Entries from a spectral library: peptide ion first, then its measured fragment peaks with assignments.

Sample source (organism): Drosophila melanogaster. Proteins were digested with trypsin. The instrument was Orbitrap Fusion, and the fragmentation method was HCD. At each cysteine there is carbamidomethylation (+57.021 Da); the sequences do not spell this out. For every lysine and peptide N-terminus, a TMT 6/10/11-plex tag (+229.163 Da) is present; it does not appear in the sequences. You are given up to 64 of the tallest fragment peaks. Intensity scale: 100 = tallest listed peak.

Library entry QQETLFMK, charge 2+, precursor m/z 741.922
120.081	6	immonium F
159.133	4	?
173.149	7	?
175.156	2	?
176.159	11	?
186.153	4	?
188.159	12	?
227.956	2	?
229.167	2	?
230.170	100	tag ion
240.098	2	internal QE-18
247.196	7	?
258.108	5	internal QE
330.233	24	a1
341.145	2	internal QET-18
349.190	2	?
358.228	41	b1
359.155	2	internal QET
375.255	4	?
376.275	36	y1
454.229	2	?
455.213	2	?
458.292	11	a2
486.287	20	b2
496.258	3	?
507.316	26	y2
587.334	11	a3
615.329	33	b3
654.384	33	y3
672.350	7	?
688.382	11	a4
698.364	6	b4-18
699.350	2	b4-17
716.377	37	b4
719.911	3	?
732.915	3	prec-18(2+)
733.409	9	prec-17(2+)
757.439	2	?
767.467	15	y4
785.433	3	?
801.465	12	a5
811.450	5	b5-18
812.434	2	b5-17
824.490	2	?
829.461	36	b5
868.515	20	y5
948.535	7	a6
959.503	2	b6-17
976.529	32	b6
979.549	3	y6-18
997.558	12	y6
1107.567	10	b7
1108.590	7	y7-17
1124.591	2	?
1125.617	19	y7
1166.583	2	?
1236.646	4	?
1253.674	9	?
1280.686	2	?
1306.698	4	?
1307.689	8	?
1310.696	5	?
1324.710	44	?
1327.721	18	?
Assignment confidence: almost certain, 99%